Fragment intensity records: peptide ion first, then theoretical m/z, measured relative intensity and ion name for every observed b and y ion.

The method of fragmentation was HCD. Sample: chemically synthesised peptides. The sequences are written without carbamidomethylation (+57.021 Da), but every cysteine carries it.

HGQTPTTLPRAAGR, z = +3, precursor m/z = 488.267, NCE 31
[175.119,50] (y1) / [195.088,190] (b2) / [323.146,20] (b3) / [424.194,50] (b4) / [520.304,240] (y10^2) / [570.828,170] (y11^2) / [634.857,300] (y12^2) / [663.368,999] (y13^2)

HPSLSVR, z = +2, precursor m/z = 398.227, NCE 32
[175.119,150] (y1) / [235.119,420] (b2) / [274.187,20] (y2) / [329.698,150] (y6^2) / [361.219,50] (y3) / [474.303,130] (y4) / [522.267,10] (b5) / [561.336,430] (y5) / [658.388,999] (y6)

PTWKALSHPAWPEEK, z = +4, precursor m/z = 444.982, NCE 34
[147.113,599] (y1) / [199.108,320] (b2) / [251.629,150] (y4^2) / [257.145,40] (b4^2) / [276.155,400] (y2) / [292.663,40] (b5^2) / [307.836,40] (b8^3) / [385.187,30] (b3) / [405.198,90] (y3) / [422.216,30] (y11^3) /
[425.893,30] (b11^3) / [428.714,170] (y7^2) / [461.251,460] (b8^2) / [497.243,50] (y8^2) / [502.251,999] (y4) / [509.777,120] (b9^2) / [513.282,60] (b4) / [540.759,30] (y9^2) / [545.296,260] (b10^2) / [560.623,20] (y14^3) /
[584.319,40] (b5) / [597.301,60] (y10^2) / [632.820,70] (y11^2) / [638.335,90] (b11^2) / [688.330,290] (y5) / [696.867,80] (y12^2) / [751.383,20] (b13^2) / [759.367,120] (y6) / [784.435,50] (b7) / [856.420,310] (y7) /
[921.494,140] (b8)

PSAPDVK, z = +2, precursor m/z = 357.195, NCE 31
[147.113,480] (y1) / [185.092,190] (b2) / [246.181,999] (y2) / [256.129,260] (b3) / [458.261,599] (y4) / [468.209,290] (b5) / [529.298,150] (y5) / [616.330,490] (y6)

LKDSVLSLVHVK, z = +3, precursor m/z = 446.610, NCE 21
[147.113,70] (y1) / [241.658,40] (y4^2) / [242.186,120] (b2) / [246.181,80] (y2) / [298.200,80] (y5^2) / [328.703,100] (b6^2) / [341.716,350] (y6^2) / [357.213,30] (b3) / [372.219,70] (b7^2) / [383.240,200] (y3) /
[398.258,200] (y7^2) / [482.309,390] (y4) / [491.308,30] (y9^2) / [543.314,539] (b5) / [546.824,40] (b10^2) / [548.822,410] (y10^2) / [595.393,330] (y5) / [612.869,220] (y11^2) / [656.398,170] (b6) / [682.425,999] (y6) /
[743.430,180] (b7) / [795.509,160] (y7) / [856.514,70] (b8) / [955.582,30] (b9)

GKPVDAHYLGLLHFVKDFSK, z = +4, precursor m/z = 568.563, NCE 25
[147.113,23] (y1) / [186.124,216] (b2) / [353.188,11] (b7^2) / [381.213,23] (y3) / [497.272,23] (b5) / [504.269,23] (y8^2) / [568.309,329] (b6) / [568.647,45] (y14^3) / [592.326,79] (y15^3) / [592.670,102] (b16^3) /
[630.668,23] (y16^3) / [631.012,23] (b17^3) / [632.856,11] (b12^2) / [645.864,45] (y11^2) / [663.691,23] (y17^3) / [696.042,999] (y18^3) / [702.406,45] (y12^2) / [705.368,11] (b7) / [723.404,23] (y6) / [783.938,45] (y13^2) /
[870.472,34] (y7) / [888.501,11] (b16^2) / [945.499,34] (y16^2) / [946.015,34] (b17^2)

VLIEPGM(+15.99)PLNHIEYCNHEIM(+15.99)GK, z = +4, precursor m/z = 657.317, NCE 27
[213.160,321] (b2) / [326.244,71] (b3) / [455.286,48] (b4) / [584.250,24] (y9^2) / [624.291,36] (y15^3) / [673.302,24] (y16^3) / [692.310,36] (y17^3) / [705.313,12] (y11^2) / [724.661,999] (y18^3) / [767.675,48] (y19^3) /
[805.369,36] (y20^3) / [830.864,24] (y13^2) / [935.932,155] (y15^2) / [1004.429,12] (y8) / [1037.961,12] (y17^2) / [1086.487,83] (y18^2)

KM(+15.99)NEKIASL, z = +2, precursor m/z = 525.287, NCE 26
[132.102,279] (y1) / [219.134,999] (y2) / [276.138,225] (b2) / [290.171,333] (y3) / [380.705,118] (b6^2) / [416.223,719] (b7^2) / [459.739,762] (b8^2) / [519.223,161] (b4) / [531.350,161] (y5) / [647.318,311] (b5) /
[760.402,440] (b6) / [774.436,462] (y7) / [831.439,644] (b7) / [921.471,795] (y8)

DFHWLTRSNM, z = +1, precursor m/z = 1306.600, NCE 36
[400.162,999] (b3) / [507.234,70] (y4) / [586.241,549] (b4) / [608.282,90] (y5) / [699.325,280] (b5) / [721.366,60] (y6) / [800.373,100] (b6) / [907.445,70] (y7) / [956.474,120] (b7) / [1043.506,50] (b8) /
[1044.504,50] (y8) / [1157.549,80] (b9) / [1191.573,739] (y9)

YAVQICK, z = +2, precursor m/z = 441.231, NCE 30
[147.113,100] (y1) / [235.108,719] (b2) / [307.143,709] (y2) / [324.181,80] (y5^2) / [334.176,50] (b3) / [420.228,509] (y3) / [462.235,30] (b4) / [548.286,390] (y4) / [647.354,999] (y5) / [718.392,709] (y6)